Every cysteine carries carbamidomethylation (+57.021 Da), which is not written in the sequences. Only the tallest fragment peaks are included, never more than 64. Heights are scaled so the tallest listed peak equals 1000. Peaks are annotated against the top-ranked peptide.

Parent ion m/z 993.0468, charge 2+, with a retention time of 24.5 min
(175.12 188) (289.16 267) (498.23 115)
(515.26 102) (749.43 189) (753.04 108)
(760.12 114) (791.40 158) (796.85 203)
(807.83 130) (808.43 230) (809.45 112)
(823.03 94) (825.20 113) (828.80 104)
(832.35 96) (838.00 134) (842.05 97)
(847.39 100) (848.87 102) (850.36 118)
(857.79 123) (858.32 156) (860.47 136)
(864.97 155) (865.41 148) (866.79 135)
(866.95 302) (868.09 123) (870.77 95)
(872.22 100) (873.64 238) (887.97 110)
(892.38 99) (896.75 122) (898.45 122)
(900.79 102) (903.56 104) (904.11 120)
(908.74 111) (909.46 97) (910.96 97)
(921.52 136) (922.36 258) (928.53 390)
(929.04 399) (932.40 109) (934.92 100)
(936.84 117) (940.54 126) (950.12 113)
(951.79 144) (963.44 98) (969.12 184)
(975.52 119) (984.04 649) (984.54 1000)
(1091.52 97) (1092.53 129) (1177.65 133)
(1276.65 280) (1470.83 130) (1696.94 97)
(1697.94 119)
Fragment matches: 175.12 y1 +R; 289.16 y2 +N; 515.26 y4 +PE; 808.43 y7 +PPV; 921.52 y8 +I; 1276.65 y11 +PEE; 928.53 y16²⁺; 1177.65 b10; 1470.83 b13 +PPV; 1696.94 b15 +PE; 498.23 y4-NH3; 791.40 y7-NH3; 984.04 precursor-H2O²⁺; 984.54 precursor-NH3²⁺; 1697.94 b15 isotope
Suggested sequence: EKPVVRPEEIPPVPENR
Chance of being right: 90%
Modified residues: none
Formula: C88H145N25O27
Calculated monoisotopic mass: 1984.0742 Da
Error: +2.5 ppm
Matched intensity: 38%
Neutral mass: 1984.079 Da
Residues the ladder does not order: K2-R6, P7-E9, P11-V13, P14-E15

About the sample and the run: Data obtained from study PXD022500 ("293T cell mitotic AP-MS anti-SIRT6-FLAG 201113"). The analysed material came from Homo sapiens. The sample: strain: HEK293T; material: cells; treatment: paclitaxel (mitotic arrest); time: mitosis; medium: DMEM with 10% fetal bovine serum; extract: anti-FLAG immunoprecipitation, in-gel digest. Digestion protease: trypsin. MS2 spectra: HCD, acquired on Q Exactive HF.